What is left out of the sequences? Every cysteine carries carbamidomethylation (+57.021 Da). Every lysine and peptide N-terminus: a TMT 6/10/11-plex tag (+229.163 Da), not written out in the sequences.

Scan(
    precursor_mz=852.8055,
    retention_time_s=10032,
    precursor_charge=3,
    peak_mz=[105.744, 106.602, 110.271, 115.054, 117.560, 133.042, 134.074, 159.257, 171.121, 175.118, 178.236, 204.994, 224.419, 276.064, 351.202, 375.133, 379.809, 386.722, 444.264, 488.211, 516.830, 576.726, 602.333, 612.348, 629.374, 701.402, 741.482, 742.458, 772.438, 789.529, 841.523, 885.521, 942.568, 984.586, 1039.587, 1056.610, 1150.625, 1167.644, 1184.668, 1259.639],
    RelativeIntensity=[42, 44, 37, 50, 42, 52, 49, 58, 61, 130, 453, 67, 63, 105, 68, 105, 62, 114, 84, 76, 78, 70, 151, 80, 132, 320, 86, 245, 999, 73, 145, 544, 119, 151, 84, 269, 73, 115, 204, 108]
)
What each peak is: y1 +R = 175.118; y5 = 629.374; y6 +I = 742.458; y7 +V = 841.523; y8 +T = 942.568; y9 +N = 1056.610; y10 +Q = 1184.668; b2 +VD = 444.264; b4 +AS = 602.333; b5 +V = 701.402; b6 +A = 772.438; b7 +L = 885.521; b8 +V = 984.586; b10 +CD = 1259.639; y5-NH3 = 612.348; y9-NH3 = 1039.587; y10-NH3 = 1167.644; int CD = 276.064; int VCD = 375.133; imm(C(cam)) = 133.042
Proposed sequence: VDASVALVCDLQNTVINNLIR
Reliability: 0.99
Mass error: +0.1 ppm | Share of listed intensity explained: 71% | Cleavages seen: 14 of 20 | Source protein: Short/branched chain specific acyl-CoA dehydrogenase, mitochondrial (ACADSB, A0ABI7X857) | Residues: 167-187 | Order taken from the database: V1-D2, A3-S4, C9-D10, N17-I20

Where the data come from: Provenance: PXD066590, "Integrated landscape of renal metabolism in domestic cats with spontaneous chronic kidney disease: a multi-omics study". The material is from Felis catus. The sample: material: kidney cortex. Digest: trypsin. Spectrometer: Orbitrap Fusion Lumos.